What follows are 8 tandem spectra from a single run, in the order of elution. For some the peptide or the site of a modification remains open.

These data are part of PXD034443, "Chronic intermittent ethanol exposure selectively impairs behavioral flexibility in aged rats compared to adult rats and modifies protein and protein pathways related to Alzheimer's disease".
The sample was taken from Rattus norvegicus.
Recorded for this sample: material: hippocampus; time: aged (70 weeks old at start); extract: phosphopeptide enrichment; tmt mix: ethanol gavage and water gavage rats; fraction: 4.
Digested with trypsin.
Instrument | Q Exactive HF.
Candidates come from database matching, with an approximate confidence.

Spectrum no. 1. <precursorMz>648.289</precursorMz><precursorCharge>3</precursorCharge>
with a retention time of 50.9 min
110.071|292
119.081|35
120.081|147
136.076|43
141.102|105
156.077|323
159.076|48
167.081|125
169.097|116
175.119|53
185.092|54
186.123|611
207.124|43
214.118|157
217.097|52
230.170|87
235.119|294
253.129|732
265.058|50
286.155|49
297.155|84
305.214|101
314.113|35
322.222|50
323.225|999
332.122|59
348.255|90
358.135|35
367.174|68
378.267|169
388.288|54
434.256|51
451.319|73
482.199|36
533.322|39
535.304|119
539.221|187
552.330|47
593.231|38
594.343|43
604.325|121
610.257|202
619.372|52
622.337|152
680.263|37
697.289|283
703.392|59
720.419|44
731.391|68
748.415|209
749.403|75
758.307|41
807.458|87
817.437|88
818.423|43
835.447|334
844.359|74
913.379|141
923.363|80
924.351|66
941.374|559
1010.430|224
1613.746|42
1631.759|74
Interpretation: [TMTpro]-NVTESPS[Phospho]FSAGDNPH (prob. 99%)
Modified residues: a TMTpro tag on the N-terminus and phosphorylation on S7 | Residues whose order the peaks leave open: N1-T3, P6-S7
Peaks accounted for:
110.071|292 "imm. H"
119.081|35 "none"
120.081|147 "imm. F"
136.076|43 "none"
141.102|105 "none"
156.077|323 "y1"
159.076|48 "internal SA"
167.081|125 "internal SP-H2O"
169.097|116 "none"
175.119|53 "none"
185.092|54 "internal SP"
186.123|611 "none"
207.124|43 "none"
214.118|157 "none"
217.097|52 "none"
230.170|87 "none"
235.119|294 "y2-H2O"
253.129|732 "y2"
265.058|50 "internal PS[Phospho]"
286.155|49 "none"
297.155|84 "none"
305.214|101 "intact tag"
314.113|35 "none"
322.222|50 "none"
323.225|999 "none"
332.122|59 "none"
348.255|90 "none"
358.135|35 "internal AGDN"
367.174|68 "y3"
378.267|169 "none"
388.288|54 "none"
434.256|51 "none"
451.319|73 "none"
482.199|36 "y4"
533.322|39 "none"
535.304|119 "none"
539.221|187 "y5"
552.330|47 "none"
593.231|38 "y6-NH3"
594.343|43 "none"
604.325|121 "none"
610.257|202 "y6"
619.372|52 "b3"
622.337|152 "none"
680.263|37 "y7-NH3"
697.289|283 "y7"
703.392|59 "none"
720.419|44 "a4"
731.391|68 "b4-NH3"
748.415|209 "b4"
749.403|75 "none"
758.307|41 "none"
807.458|87 "a5"
817.437|88 "b5-H2O"
818.423|43 "b5-NH3"
835.447|334 "b5"
844.359|74 "y8"
913.379|141 "y9-H3PO4"
923.363|80 "none"
924.351|66 "none"
941.374|559 "none"
1010.430|224 "y10-H3PO4"
1613.746|42 "none"
1631.759|74 "none"

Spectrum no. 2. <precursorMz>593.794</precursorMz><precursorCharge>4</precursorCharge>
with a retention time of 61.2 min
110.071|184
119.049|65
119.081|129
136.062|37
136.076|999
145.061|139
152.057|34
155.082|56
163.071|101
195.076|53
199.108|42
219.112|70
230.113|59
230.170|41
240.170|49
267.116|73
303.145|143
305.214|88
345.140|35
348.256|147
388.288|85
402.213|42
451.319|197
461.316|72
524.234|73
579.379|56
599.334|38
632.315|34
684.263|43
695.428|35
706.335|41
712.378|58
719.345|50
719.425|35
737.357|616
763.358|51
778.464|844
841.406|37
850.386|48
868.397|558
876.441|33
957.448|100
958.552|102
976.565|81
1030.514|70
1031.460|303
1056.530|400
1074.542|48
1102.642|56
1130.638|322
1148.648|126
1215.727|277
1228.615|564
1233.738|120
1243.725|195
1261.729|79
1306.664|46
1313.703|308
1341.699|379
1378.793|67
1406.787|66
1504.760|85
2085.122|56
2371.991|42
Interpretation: [TMTpro]-RPHT[Phospho]PTPGIYMGRPTYGS (prob. 99%)
Modified residues: a TMTpro tag on the N-terminus and phosphorylation on T4 | Protein match: Transformer-2 protein homolog beta (Tra2b, P62997) | Residues whose order the peaks leave open: P2-H3, P5-T6, P7-G8, G12-R13, P14-Y16, G17-S18
Peaks accounted for:
110.071|184 "imm. H"
119.049|65 "none"
119.081|129 "none"
136.062|37 "none"
136.076|999 "imm. Y"
145.061|139 "y2-H2O"
152.057|34 "none"
155.082|56 "internal PG"
163.071|101 "y2"
195.076|53 "none"
199.108|42 "internal PT"
219.112|70 "none"
230.113|59 "none"
230.170|41 "none"
240.170|49 "none"
267.116|73 "none"
303.145|143 "none"
305.214|88 "intact tag"
345.140|35 "none"
348.256|147 "none"
388.288|85 "none"
402.213|42 "none"
451.319|197 "none"
461.316|72 "b1"
524.234|73 "y5"
579.379|56 "none"
599.334|38 "none"
632.315|34 "none"
684.263|43 "none"
695.428|35 "b3"
706.335|41 "none"
712.378|58 "none"
719.345|50 "y7-H2O"
719.425|35 "none"
737.357|616 "y7"
763.358|51 "none"
778.464|844 "b4-H3PO4"
841.406|37 "none"
850.386|48 "y8-H2O"
868.397|558 "y8"
876.441|33 "b4"
957.448|100 "none"
958.552|102 "none"
976.565|81 "b6-H3PO4"
1030.514|70 "none"
1031.460|303 "y9"
1056.530|400 "b6-H2O"
1074.542|48 "b6"
1102.642|56 "none"
1130.638|322 "b8-H3PO4"
1148.648|126 "none"
1215.727|277 "none"
1228.615|564 "b8"
1233.738|120 "none"
1243.725|195 "b9-H3PO4"
1261.729|79 "none"
1306.664|46 "none"
1313.703|308 "a9"
1341.699|379 "b9"
1378.793|67 "none"
1406.787|66 "b10-H3PO4"
1504.760|85 "b10"
2085.122|56 "none"
2371.991|42 "none"

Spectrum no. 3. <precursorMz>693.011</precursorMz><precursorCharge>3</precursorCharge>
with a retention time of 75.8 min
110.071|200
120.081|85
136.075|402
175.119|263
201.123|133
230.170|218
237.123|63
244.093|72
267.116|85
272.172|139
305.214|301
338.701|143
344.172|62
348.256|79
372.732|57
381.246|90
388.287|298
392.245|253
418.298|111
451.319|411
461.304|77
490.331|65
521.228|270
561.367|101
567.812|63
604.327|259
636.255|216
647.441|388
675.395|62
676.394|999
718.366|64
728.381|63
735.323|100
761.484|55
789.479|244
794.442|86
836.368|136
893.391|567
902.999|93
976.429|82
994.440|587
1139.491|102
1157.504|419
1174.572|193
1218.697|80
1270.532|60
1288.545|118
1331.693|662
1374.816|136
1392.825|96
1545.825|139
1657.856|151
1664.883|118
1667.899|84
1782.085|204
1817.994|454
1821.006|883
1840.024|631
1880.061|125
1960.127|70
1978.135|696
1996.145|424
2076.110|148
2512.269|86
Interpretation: K[TMTpro]GADIMYTGTVDC[Carbamidomethyl]WR (prob. 95%)
Modified residues: a TMTpro tag on K1 and carbamidomethylation on C13 | Protein match: ADP/ATP translocase 1 (Slc25a4, Q05962) | Residues whose order the peaks leave open: K1-G2, C13-W14
Peaks accounted for:
110.071|200 "none"
120.081|85 "none"
136.075|402 "imm. Y"
175.119|263 "y1"
201.123|133 "none"
230.170|218 "none"
237.123|63 "none"
244.093|72 "internal GAD"
267.116|85 "none"
272.172|139 "none"
305.214|301 "intact tag"
338.701|143 "b4 2+"
344.172|62 "y2-NH3"
348.256|79 "none"
372.732|57 "none"
381.246|90 "none"
388.287|298 "none"
392.245|253 "none"
418.298|111 "none"
451.319|411 "none"
461.304|77 "none"
490.331|65 "b2"
521.228|270 "y3"
561.367|101 "b3"
567.812|63 "none"
604.327|259 "none"
636.255|216 "y4"
647.441|388 "none"
675.395|62 "none"
676.394|999 "b4"
718.366|64 "none"
728.381|63 "none"
735.323|100 "y5"
761.484|55 "a5"
789.479|244 "b5"
794.442|86 "none"
836.368|136 "y6"
893.391|567 "y7"
902.999|93 "none"
976.429|82 "y8-H2O"
994.440|587 "y8"
1139.491|102 "y9-H2O"
1157.504|419 "y9"
1174.572|193 "none"
1218.697|80 "none"
1270.532|60 "y10-H2O"
1288.545|118 "y10"
1331.693|662 "none"
1374.816|136 "none"
1392.825|96 "none"
1545.825|139 "none"
1657.856|151 "none"
1664.883|118 "none"
1667.899|84 "none"
1782.085|204 "none"
1817.994|454 "none"
1821.006|883 "none"
1840.024|631 "none"
1880.061|125 "none"
1960.127|70 "none"
1978.135|696 "none"
1996.145|424 "none"
2076.110|148 "none"
2512.269|86 "none"

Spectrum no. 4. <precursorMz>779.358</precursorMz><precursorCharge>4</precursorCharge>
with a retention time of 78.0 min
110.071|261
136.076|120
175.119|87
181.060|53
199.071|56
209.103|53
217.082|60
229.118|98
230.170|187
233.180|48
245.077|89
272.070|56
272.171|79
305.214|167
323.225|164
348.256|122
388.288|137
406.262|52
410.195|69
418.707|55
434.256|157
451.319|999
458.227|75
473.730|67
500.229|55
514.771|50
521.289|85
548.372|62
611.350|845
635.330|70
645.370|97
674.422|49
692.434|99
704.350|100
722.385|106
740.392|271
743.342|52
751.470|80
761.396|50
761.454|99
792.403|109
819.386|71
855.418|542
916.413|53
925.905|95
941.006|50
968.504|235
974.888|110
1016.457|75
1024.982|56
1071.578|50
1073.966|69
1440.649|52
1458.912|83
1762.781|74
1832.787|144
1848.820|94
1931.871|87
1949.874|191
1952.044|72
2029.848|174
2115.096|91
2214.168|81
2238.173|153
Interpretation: [TMTpro]-ESNS[Phospho]NQC[Carbamidomethyl]VYAAHNSVVIDEC[Carbamidomethyl]K[TMTpro] picked at isotope +2 (prob. 45%); or [TMTpro]-ESNSNQC[Carbamidomethyl]VYAAHNS[Phospho]VVIDEC[Carbamidomethyl]K[TMTpro] picked at isotope +2 (prob. 20%); or [TMTpro]-ESNSNQC[Carbamidomethyl]VY[Phospho]AAHN[Deamidated]SVVIDEC[Carbamidomethyl]K[TMTpro] picked at isotope +1 (prob. 15%); or [TMTpro]-ESNSN[Deamidated]QC[Carbamidomethyl]VY[Phospho]AAHNSVVIDEC[Carbamidomethyl]K[TMTpro] picked at isotope +1 (prob. 5%); or other (prob. 15%)
Peaks accounted for (top candidate):
110.071|261 "imm. H"
136.076|120 "imm. Y"
175.119|87 "none"
181.060|53 "none"
199.071|56 "none"
209.103|53 "internal AH"
217.082|60 "internal DE-CO"
229.118|98 "internal ID"
230.170|187 "none"
233.180|48 "none"
245.077|89 "internal DE"
272.070|56 "none"
272.171|79 "none"
305.214|167 "intact tag"
323.225|164 "none"
348.256|122 "none"
388.288|137 "none"
406.262|52 "a1"
410.195|69 "none"
418.707|55 "none"
434.256|157 "b1"
451.319|999 "y1"
458.227|75 "none"
473.730|67 "none"
500.229|55 "none"
514.771|50 "none"
521.289|85 "b2"
548.372|62 "none"
611.350|845 "y2"
635.330|70 "b3"
645.370|97 "none"
674.422|49 "none"
692.434|99 "none"
704.350|100 "b4-H3PO4"
722.385|106 "y3-H2O"
740.392|271 "y3"
743.342|52 "none"
751.470|80 "none"
761.396|50 "none"
761.454|99 "none"
792.403|109 "none"
819.386|71 "none"
855.418|542 "y4"
916.413|53 "none"
925.905|95 "none"
941.006|50 "none"
968.504|235 "y5"
974.888|110 "none"
1016.457|75 "none"
1024.982|56 "none"
1071.578|50 "none"
1073.966|69 "none"
1440.649|52 "none"
1458.912|83 "none"
1762.781|74 "none"
1832.787|144 "none"
1848.820|94 "b14-H3PO4"
1931.871|87 "none"
1949.874|191 "none"
1952.044|72 "none"
2029.848|174 "none"
2115.096|91 "none"
2214.168|81 "none"
2238.173|153 "none"

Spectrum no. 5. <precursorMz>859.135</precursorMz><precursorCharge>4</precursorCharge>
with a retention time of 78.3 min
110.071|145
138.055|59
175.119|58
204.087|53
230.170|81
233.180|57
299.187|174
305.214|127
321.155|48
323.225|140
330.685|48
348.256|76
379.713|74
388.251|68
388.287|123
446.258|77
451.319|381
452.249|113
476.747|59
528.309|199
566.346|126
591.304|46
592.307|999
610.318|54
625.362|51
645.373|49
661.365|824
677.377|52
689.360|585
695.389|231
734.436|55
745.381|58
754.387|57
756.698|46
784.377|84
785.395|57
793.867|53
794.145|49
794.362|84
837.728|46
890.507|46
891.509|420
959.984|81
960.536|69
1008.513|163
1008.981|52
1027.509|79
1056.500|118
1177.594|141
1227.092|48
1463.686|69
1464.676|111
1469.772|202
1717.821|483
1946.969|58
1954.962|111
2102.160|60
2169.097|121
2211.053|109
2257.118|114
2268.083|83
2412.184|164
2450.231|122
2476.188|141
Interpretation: [TMTpro]-M[Oxidation]AS[Phospho]PPPSGPPSAAHT[Phospho]PFHQS[Phospho]PVEDK[TMTpro] (prob. 55%); or [TMTpro]-M[Oxidation]ASPPPS[Phospho]GPPSAAHT[Phospho]PFHQS[Phospho]PVEDK[TMTpro] (prob. 20%); or [TMTpro]-M[Oxidation]AS[Phospho]PPPSGPPS[Phospho]AAHTPFHQS[Phospho]PVEDK[TMTpro] (prob. 15%); or [TMTpro]-M[Oxidation]ASPPPS[Phospho]GPPS[Phospho]AAHTPFHQS[Phospho]PVEDK[TMTpro] (prob. 5%)
The site of the modification is ambiguous.
Peaks accounted for (top candidate):
110.071|145 "imm. H"
138.055|59 "none"
175.119|58 "none"
204.087|53 "none"
230.170|81 "none"
233.180|57 "none"
299.187|174 "none"
305.214|127 "intact tag"
321.155|48 "none"
323.225|140 "none"
330.685|48 "none"
348.256|76 "none"
379.713|74 "none"
388.251|68 "none"
388.287|123 "none"
446.258|77 "y5 2+"
451.319|381 "y1"
452.249|113 "b1"
476.747|59 "none"
528.309|199 "none"
566.346|126 "y2"
591.304|46 "none"
592.307|999 "b3-H3PO4"
610.318|54 "none"
625.362|51 "none"
645.373|49 "none"
661.365|824 "none"
677.377|52 "y3-H2O"
689.360|585 "b4-H3PO4"
695.389|231 "y3"
734.436|55 "none"
745.381|58 "none"
754.387|57 "none"
756.698|46 "none"
784.377|84 "y10 2+"
785.395|57 "none"
793.867|53 "none"
794.145|49 "none"
794.362|84 "none"
837.728|46 "none"
890.507|46 "none"
891.509|420 "y5"
959.984|81 "none"
960.536|69 "y6-H3PO4"
1008.513|163 "none"
1008.981|52 "y15-H3PO4 2+"
1027.509|79 "none"
1056.500|118 "none"
1177.594|141 "none"
1227.092|48 "none"
1463.686|69 "none"
1464.676|111 "none"
1469.772|202 "y10-H3PO4"
1717.821|483 "none"
1946.969|58 "none"
1954.962|111 "none"
2102.160|60 "none"
2169.097|121 "none"
2211.053|109 "y17-H3PO4"
2257.118|114 "none"
2268.083|83 "y18-H3PO4"
2412.184|164 "none"
2450.231|122 "none"
2476.188|141 "none"

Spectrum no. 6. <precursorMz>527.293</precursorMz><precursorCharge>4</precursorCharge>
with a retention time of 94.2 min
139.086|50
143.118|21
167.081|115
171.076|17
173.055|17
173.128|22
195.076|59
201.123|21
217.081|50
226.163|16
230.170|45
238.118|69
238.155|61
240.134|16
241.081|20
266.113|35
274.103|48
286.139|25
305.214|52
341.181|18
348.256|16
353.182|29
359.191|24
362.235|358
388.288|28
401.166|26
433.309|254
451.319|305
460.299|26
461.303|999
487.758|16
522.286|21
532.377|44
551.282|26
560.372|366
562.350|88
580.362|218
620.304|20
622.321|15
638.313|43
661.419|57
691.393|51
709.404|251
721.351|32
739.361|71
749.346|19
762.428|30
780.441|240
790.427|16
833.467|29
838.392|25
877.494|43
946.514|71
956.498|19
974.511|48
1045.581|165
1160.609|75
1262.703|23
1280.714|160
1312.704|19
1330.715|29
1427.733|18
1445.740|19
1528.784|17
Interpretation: [TMTpro]-GVVTN[Ammonia-loss]GLDVSPAEEK[TMTpro] (prob. 70%); or other (prob. 30%)
Peaks accounted for:
139.086|50 "none"
143.118|21 "none"
167.081|115 "none"
171.076|17 "none"
173.055|17 "none"
173.128|22 "internal VT-CO"
195.076|59 "none"
201.123|21 "internal VT"
217.081|50 "none"
226.163|16 "y1 2+"
230.170|45 "none"
238.118|69 "none"
238.155|61 "none"
240.134|16 "none"
241.081|20 "none"
266.113|35 "none"
274.103|48 "none"
286.139|25 "internal GLD"
305.214|52 "intact tag"
341.181|18 "none"
348.256|16 "none"
353.182|29 "none"
359.191|24 "none"
362.235|358 "b1"
388.288|28 "none"
401.166|26 "none"
433.309|254 "a2"
451.319|305 "y1"
460.299|26 "none"
461.303|999 "b2"
487.758|16 "none"
522.286|21 "none"
532.377|44 "a3"
551.282|26 "none"
560.372|366 "b3"
562.350|88 "y2-H2O"
580.362|218 "y2"
620.304|20 "none"
622.321|15 "none"
638.313|43 "none"
661.419|57 "b4"
691.393|51 "y3-H2O"
709.404|251 "y3"
721.351|32 "none"
739.361|71 "none"
749.346|19 "none"
762.428|30 "y4-H2O"
780.441|240 "y4"
790.427|16 "none"
833.467|29 "none"
838.392|25 "none"
877.494|43 "y5"
946.514|71 "y6-H2O"
956.498|19 "none"
974.511|48 "none"
1045.581|165 "y7-H2O"
1160.609|75 "y8-H2O"
1262.703|23 "none"
1280.714|160 "none"
1312.704|19 "none"
1330.715|29 "y10-H2O"
1427.733|18 "y11-H2O"
1445.740|19 "y11"
1528.784|17 "y12-H2O"

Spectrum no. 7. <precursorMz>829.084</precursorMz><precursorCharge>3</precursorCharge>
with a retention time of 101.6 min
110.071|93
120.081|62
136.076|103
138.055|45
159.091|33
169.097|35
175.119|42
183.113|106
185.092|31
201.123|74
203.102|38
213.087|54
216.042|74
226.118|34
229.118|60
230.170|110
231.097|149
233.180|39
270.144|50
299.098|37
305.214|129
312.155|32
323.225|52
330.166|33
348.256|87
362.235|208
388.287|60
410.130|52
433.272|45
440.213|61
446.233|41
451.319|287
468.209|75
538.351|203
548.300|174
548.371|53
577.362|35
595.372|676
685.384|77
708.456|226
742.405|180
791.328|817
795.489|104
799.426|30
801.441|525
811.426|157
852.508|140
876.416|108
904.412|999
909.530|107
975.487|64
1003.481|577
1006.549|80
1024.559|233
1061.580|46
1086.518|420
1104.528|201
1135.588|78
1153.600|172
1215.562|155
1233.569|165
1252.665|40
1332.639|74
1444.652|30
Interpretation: [TMTpro]-GADY[Phospho]LVTEVEN[Deamidated]GGSLGSK[TMTpro] (prob. 90%)
Modified residues: a TMTpro tag on the N-terminus, phosphorylation on Y4, deamidation on N11 and a TMTpro tag on K18 | Residues whose order the peaks leave open: none
Peaks accounted for:
110.071|93 "none"
120.081|62 "none"
136.076|103 "imm. Y"
138.055|45 "none"
159.091|33 "none"
169.097|35 "none"
175.119|42 "none"
183.113|106 "internal VT-H2O"
185.092|31 "none"
201.123|74 "internal VT"
203.102|38 "internal TE-CO"
213.087|54 "internal TE-H2O"
216.042|74 "imm. Y(ph)"
226.118|34 "none"
229.118|60 "internal EV"
230.170|110 "none"
231.097|149 "internal TE"
233.180|39 "none"
270.144|50 "none"
299.098|37 "none"
305.214|129 "intact tag"
312.155|32 "internal VTE-H2O"
323.225|52 "none"
330.166|33 "internal VTE"
348.256|87 "none"
362.235|208 "b1"
388.287|60 "none"
410.130|52 "none"
433.272|45 "b2"
440.213|61 "none"
446.233|41 "none"
451.319|287 "y1"
468.209|75 "none"
538.351|203 "y2"
548.300|174 "b3"
548.371|53 "none"
577.362|35 "y3-H2O"
595.372|676 "y3"
685.384|77 "none"
708.456|226 "y4"
742.405|180 "none"
791.328|817 "b4"
795.489|104 "y5"
799.426|30 "none"
801.441|525 "none"
811.426|157 "none"
852.508|140 "y6"
876.416|108 "a5"
904.412|999 "b5"
909.530|107 "y7"
975.487|64 "a6"
1003.481|577 "b6"
1006.549|80 "y8-H2O"
1024.559|233 "y8"
1061.580|46 "none"
1086.518|420 "b7-H2O"
1104.528|201 "b7"
1135.588|78 "y9-H2O"
1153.600|172 "y9"
1215.562|155 "b8-H2O"
1233.569|165 "b8"
1252.665|40 "y10"
1332.639|74 "b9"
1444.652|30 "none"

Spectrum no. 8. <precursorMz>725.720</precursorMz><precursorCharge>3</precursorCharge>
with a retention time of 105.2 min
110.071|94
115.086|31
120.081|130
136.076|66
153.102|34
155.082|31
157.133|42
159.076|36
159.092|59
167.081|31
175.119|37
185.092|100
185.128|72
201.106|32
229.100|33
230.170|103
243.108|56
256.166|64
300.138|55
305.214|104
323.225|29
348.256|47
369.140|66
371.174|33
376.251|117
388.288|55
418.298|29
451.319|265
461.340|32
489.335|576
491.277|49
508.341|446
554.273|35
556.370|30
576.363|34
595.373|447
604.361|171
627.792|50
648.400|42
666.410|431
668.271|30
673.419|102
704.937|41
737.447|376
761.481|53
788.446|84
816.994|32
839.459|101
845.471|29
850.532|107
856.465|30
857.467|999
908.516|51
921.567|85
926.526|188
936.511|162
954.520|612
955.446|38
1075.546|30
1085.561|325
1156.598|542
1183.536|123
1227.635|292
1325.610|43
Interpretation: [TMTpro]-ALPSN[Deamidated]S[Phospho]PMAALAASGK[TMTpro] (prob. 90%)
Modified residues: a TMTpro tag on the N-terminus, deamidation on N5, phosphorylation on S6 and a TMTpro tag on K16 | Protein match: Vesicle-associated membrane protein-associated protein B (Vapb, Q9Z269) | Residues whose order the peaks leave open: P3-S4, P7-M8
Peaks accounted for:
110.071|94 "none"
115.086|31 "none"
120.081|130 "none"
136.076|66 "none"
153.102|34 "none"
155.082|31 "none"
157.133|42 "internal AL-CO"
159.076|36 "internal AS"
159.092|59 "none"
167.081|31 "internal PS-H2O"
175.119|37 "none"
185.092|100 "internal PS"
185.128|72 "internal AL"
201.106|32 "internal PM-CO"
229.100|33 "internal PM"
230.170|103 "none"
243.108|56 "none"
256.166|64 "internal AAL"
300.138|55 "internal PMA"
305.214|104 "intact tag"
323.225|29 "none"
348.256|47 "a1"
369.140|66 "none"
371.174|33 "internal PMAA"
376.251|117 "b1"
388.288|55 "none"
418.298|29 "none"
451.319|265 "y1"
461.340|32 "a2"
489.335|576 "b2"
491.277|49 "none"
508.341|446 "y2"
554.273|35 "none"
556.370|30 "none"
576.363|34 "none"
595.373|447 "y3"
604.361|171 "none"
627.792|50 "none"
648.400|42 "y4-H2O"
666.410|431 "y4"
668.271|30 "none"
673.419|102 "b4"
704.937|41 "none"
737.447|376 "y5"
761.481|53 "none"
788.446|84 "b5"
816.994|32 "none"
839.459|101 "none"
845.471|29 "none"
850.532|107 "y6"
856.465|30 "none"
857.467|999 "b6-H3PO4"
908.516|51 "none"
921.567|85 "y7"
926.526|188 "none"
936.511|162 "none"
954.520|612 "b7-H3PO4"
955.446|38 "b6"
1075.546|30 "none"
1085.561|325 "b8-H3PO4"
1156.598|542 "b9-H3PO4"
1183.536|123 "b8"
1227.635|292 "b10-H3PO4"
1325.610|43 "b10"